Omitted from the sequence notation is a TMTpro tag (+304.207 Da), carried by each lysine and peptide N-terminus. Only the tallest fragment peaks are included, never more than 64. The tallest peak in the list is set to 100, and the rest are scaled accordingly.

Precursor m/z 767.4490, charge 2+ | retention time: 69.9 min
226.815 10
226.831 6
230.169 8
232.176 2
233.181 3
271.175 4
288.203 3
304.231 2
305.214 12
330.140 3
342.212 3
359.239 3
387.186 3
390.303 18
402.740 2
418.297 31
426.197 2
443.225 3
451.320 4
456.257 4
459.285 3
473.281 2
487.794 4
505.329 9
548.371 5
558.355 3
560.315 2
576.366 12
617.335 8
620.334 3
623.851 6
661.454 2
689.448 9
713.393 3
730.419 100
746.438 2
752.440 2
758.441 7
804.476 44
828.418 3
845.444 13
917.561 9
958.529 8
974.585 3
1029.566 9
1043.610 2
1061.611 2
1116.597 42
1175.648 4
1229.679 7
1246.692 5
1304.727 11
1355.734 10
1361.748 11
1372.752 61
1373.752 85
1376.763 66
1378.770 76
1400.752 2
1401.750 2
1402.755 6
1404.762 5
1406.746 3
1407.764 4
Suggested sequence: ISAIDIGSNAIR (confidence 80%); else LSAIDIGSNAIR (confidence 15%)
Leucine and isoleucine cannot be told apart here.
Explained peaks for the leading candidate: y2 at 288.203; y3 at 359.239; y4 at 473.281; y5 at 560.315; y6 at 617.335; y7 at 730.419; y8 at 845.444; y9 at 958.529; y10 at 1029.566; y11 at 1116.597; b1 at 418.297; b2 at 505.329; b3 at 576.366; b4 at 689.448; b5 at 804.476; b6 at 917.561; b7 at 974.585; b8 at 1061.611; b9 at 1175.648; b10 at 1246.692; y2-NH3 at 271.175; y3-NH3 at 342.212; y4-NH3 at 456.257; y7-NH3 at 713.393; y8-NH3 at 828.418; b3-H2O at 558.355; b8-H2O at 1043.610; a1 at 390.303; a3 at 548.371; a4 at 661.454; p-H2O++ at 758.441; int(GSNA) at 330.140; int(SAID) at 387.186; tag ion at 305.214

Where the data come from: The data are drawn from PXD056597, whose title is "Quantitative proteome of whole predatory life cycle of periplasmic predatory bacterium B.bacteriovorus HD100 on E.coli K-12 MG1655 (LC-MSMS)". Material from Bdellovibrio bacteriovorus HD100 was analysed. Sample details: strain: HD100 and K-12 MG1655; material: cell pellet; genotype: wild type; medium: Ca/HEPES buffer. The enzyme used for digestion was trypsin. Recorded on Orbitrap Fusion Lumos.